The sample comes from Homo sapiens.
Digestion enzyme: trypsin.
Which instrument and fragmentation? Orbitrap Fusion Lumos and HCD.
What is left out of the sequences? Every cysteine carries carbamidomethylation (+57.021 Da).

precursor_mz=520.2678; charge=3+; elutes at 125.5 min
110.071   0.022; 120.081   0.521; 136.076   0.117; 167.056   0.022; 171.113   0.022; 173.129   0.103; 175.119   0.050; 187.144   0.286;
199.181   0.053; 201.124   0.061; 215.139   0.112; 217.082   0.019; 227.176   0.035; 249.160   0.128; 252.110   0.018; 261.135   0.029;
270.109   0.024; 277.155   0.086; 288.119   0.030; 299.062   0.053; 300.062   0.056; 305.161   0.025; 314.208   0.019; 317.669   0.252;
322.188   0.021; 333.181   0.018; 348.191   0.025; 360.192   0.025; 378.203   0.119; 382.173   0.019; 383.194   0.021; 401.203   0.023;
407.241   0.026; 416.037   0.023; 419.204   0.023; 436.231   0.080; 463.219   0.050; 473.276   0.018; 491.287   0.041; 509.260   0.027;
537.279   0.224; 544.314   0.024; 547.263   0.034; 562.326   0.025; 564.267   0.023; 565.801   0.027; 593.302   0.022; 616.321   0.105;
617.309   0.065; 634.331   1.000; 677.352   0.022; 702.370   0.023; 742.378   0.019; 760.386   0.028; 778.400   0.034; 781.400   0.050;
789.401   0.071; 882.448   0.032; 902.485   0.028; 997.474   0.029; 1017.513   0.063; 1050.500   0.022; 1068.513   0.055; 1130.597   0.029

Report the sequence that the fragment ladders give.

Converting the precursor at m/z 520.2678 (3+) to neutral mass gives 1557.782 Da.

Starting from water plus a proton (19.018), the y series reads from the C-terminus:
y1 175.119: +156.101 = R
y2 322.188: +147.069 = F
y3 436.231: +114.043 = N
y4 537.279: +101.048 = T
y5 634.331: +97.052 = P
y6 781.400: +147.069 = F
y7 882.448: +101.048 = T
y8 997.474: +115.026 = D
y9 1068.513: +71.039 = A
Subtracting the last y ion from MH+: 490.28 = residues not identified by this step

Series: b; read from: N-terminus; start: a proton (1.007):
b2 215.139: +214.132 = a gap, perhaps L/I + T
b3 378.203: +163.064 = Y
b4 491.287: +113.084 = L/I
b5 562.326: +71.039 = A
b6 677.352: +115.026 = D
b7 778.400: +101.048 = T

Partial sequence: [214.132]YLADTFPTNFR. Leu and Ile weigh the same, so both are written L.

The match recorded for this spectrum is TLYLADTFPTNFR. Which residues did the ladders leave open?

214.132 = TL (calculated 214.132)
Total: 1557.783 Da calculated, 1557.782 Da from the precursor.

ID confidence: 0.99
Assignments:
120.081: immonium F
136.076: immonium Y
175.119: y1
187.144: a2
215.139: b2
217.082: internal DT
249.160: internal LY-CO
270.109: internal ADT-H2O
277.155: internal LY
288.119: internal ADT
305.161: y2-NH3
317.669: y5²⁺
322.188: y2
348.191: internal YLA
360.192: b3-H2O
378.203: b3
401.203: internal LADT
419.204: y3-NH3
436.231: y3
463.219: internal YLAD
473.276: b4-H2O
491.287: b4
537.279: y4
544.314: b5-H2O
562.326: b5
616.321: y5-H2O
617.309: y5-NH3
634.331: y5
677.352: b6
760.386: b7-H2O
778.400: b7
781.400: y6
882.448: y7
997.474: y8
1050.500: y9-H2O
1068.513: y9